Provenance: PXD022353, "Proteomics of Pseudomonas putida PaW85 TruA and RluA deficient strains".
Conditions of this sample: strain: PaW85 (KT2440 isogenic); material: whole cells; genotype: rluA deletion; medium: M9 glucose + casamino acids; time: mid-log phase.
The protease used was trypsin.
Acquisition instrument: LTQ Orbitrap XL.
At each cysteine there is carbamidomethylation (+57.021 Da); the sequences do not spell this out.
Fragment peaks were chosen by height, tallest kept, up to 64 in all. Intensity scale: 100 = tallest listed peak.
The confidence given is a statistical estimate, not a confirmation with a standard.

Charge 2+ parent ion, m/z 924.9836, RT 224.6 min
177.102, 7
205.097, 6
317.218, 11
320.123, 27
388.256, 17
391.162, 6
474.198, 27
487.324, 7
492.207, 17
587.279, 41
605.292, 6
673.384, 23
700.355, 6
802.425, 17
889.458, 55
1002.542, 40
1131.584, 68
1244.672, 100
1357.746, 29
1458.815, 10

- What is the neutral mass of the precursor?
  Using (m/z − 1.00728) × 2, the mass is 1847.953 Da.

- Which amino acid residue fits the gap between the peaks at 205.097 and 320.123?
  The step is 115.026; aspartate (D) has residue mass 115.027 and matches it.

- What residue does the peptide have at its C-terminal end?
  That is lysine (K).

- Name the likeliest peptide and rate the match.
  GFDATIIELSEGEVAGIK
Match probability: 99%
Other possibilities: -

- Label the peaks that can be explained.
  177.10 [a2]; 205.10 [b2]; 317.22 [y3]; 320.12 [b3]; 388.26 [y4]; 391.16 [b4]; 474.20 [b5-H2O]; 487.32 [y5]; 492.21 [b5]; 587.28 [b6-H2O]; 605.29 [b6]; 673.38 [y7]; 700.36 [b7-H2O]; 802.43 [y8]; 889.46 [y9]; 1002.54 [y10]; 1131.58 [y11]; 1244.67 [y12]; 1357.75 [y13]; 1458.82 [y14]

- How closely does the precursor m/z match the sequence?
  Taking 924.9831 as the calculated m/z, the error equals +0.5 ppm.

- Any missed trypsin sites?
  None were missed.

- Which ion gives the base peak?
  The annotation at m/z 1244.672 is y12, which stands for the last 12 residues (IELSEGEVAGIK), charge 1+.

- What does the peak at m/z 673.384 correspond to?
  It is y7 at m/z 673.384: the last 7 residues (GEVAGIK), charge 1+.